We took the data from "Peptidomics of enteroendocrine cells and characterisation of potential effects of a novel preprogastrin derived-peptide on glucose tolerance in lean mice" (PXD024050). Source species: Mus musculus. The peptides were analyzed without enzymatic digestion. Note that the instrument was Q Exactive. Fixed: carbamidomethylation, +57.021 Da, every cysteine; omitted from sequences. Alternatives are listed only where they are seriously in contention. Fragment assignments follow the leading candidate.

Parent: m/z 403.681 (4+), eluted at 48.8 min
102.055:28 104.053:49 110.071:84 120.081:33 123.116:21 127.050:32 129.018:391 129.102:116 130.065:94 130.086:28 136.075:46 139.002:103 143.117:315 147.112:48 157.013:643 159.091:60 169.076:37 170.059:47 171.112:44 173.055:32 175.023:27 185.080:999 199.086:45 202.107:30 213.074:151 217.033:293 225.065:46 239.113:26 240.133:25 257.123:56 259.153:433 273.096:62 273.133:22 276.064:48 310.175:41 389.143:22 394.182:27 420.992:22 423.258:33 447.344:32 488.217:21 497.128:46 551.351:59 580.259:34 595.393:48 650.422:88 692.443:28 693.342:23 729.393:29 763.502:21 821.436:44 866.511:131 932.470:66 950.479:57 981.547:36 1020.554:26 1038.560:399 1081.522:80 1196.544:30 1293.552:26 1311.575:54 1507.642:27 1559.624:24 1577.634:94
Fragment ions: 257.12 is y2+ +HT | 394.18 is y3+ +H | 580.26 is y4+ +W | 693.34 is y5+ +I | 821.44 is y6+ +K | 950.48 is y7+ +E | 1081.52 is y8+ +M | 1196.54 is y9+ +D | 1311.58 is y10+ +D | 102.06 is y1-H2O+ | 239.11 is y2-H2O+ | 932.47 is y7-H2O+ | 1293.55 is y10-H2O+ | 273.13 is a2+ | 104.05 is imm. M | 110.07 is imm. H | 159.09 is imm. W
Top hit: NWDDMEKIWHHT, fairly high, 90%
Mods: none | Theoretical neutral mass: 1610.6936 Da | Intensity explained: 12% | Bonds covered: 9 of 11 | Observed mass: 1610.695 Da | Residues the ladder does not order: N1-W2, H11-T12